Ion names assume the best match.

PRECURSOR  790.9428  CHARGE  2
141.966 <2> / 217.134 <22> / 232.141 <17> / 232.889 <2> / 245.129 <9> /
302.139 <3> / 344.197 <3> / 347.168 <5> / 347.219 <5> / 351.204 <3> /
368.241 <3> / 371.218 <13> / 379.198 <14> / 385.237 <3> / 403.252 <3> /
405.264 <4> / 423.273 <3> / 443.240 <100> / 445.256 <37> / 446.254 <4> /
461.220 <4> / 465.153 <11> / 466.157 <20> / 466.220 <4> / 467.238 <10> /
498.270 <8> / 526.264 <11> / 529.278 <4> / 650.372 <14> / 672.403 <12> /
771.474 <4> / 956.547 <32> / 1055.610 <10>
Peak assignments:
- 232.141: y2 +GR
- 347.168: y3 +D
- 672.403: y6 +LLV
- 771.474: y7 +V
- 956.547: y9 +GQ
- 1055.610: y10 +V
- 650.372: y12^2 +PF
- 379.198: b4
- 526.264: b5 +F
- 351.204: a4
- 498.270: a5
- 344.197: internal PFV
- 529.278: internal PFVGQ
Candidate peptides: {"[Gln->pyro-Glu]-QGIPFVGQVLLVDGR": "99%"}
Modified residues: cyclisation to pyroglutamate on the N-terminus | Calculated monoisotopic mass: 1579.8722 Da | Explained intensity: 34% | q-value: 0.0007 | Species: Mus musculus | Neutral mass: 1579.871 Da | Order not shown by the fragments: Q1-I3, G7-Q8, L10-V12, G14-R15

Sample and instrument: The study's record names Homo sapiens and Mus musculus. The study develops an improved cisterna magna sampling method that yields larger volumes of blood-free cerebrospinal fluid from individual mice. Mouse CSF from wild-type mice at 3, 6 and 12 months, including repeated sampling of the same mice, was profiled by label-free proteomics and compared with human CSF from subjects without neurological disease. Enzyme used for proteolysis: trypsin. Instrument: Q Exactive; fragmentation: HCD.